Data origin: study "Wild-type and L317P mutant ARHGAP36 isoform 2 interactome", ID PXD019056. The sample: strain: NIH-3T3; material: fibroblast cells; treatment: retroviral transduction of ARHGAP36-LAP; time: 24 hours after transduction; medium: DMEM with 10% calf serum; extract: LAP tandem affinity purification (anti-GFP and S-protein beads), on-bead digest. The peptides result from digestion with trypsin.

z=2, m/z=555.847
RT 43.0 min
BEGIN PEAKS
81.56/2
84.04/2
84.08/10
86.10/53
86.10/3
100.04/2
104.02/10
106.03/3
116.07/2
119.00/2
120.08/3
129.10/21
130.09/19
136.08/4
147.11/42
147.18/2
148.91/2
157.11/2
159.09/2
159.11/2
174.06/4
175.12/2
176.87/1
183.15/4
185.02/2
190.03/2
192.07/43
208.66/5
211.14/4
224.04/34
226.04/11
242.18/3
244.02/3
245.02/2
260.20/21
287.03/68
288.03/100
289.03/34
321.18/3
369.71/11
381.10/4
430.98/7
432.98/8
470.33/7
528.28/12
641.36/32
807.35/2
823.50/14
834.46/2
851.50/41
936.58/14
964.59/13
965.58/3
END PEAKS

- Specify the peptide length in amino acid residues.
  9 residues in total.

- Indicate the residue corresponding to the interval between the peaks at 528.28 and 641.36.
  Gap 113.08: leucine or isoleucine (L/I), residue mass 113.08.

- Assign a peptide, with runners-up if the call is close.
  #1 RLEEIPLIK, 98%

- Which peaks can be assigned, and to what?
  m/z 147.11: y1
m/z 260.20: y2
m/z 470.33: y4
m/z 528.28: b4
m/z 641.36: b5
m/z 321.18: b5^2
m/z 369.71: b6^2
m/z 851.50: b7
m/z 964.59: b8
m/z 129.10: y1-H2O
m/z 130.09: y1-NH3
m/z 242.18: y2-H2O
m/z 823.50: a7
m/z 936.58: a8
m/z 183.15: int IP-CO
m/z 211.14: int IP
m/z 84.04: immonium E-H2O
m/z 84.08: immonium K-NH3
m/z 86.10: immonium L/I

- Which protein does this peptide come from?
  Eukaryotic translation initiation factor 3 subunit A (Eif3a, P23116), residues 703 to 711.

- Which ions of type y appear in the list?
  y1, y2 and y4.

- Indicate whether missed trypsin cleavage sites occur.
  Cleavage did not occur after R1; the total is 1.

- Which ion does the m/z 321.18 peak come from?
  The m/z 321.18 peak is b5^2, meaning the first 5 residues (RLEEI), charge 2+.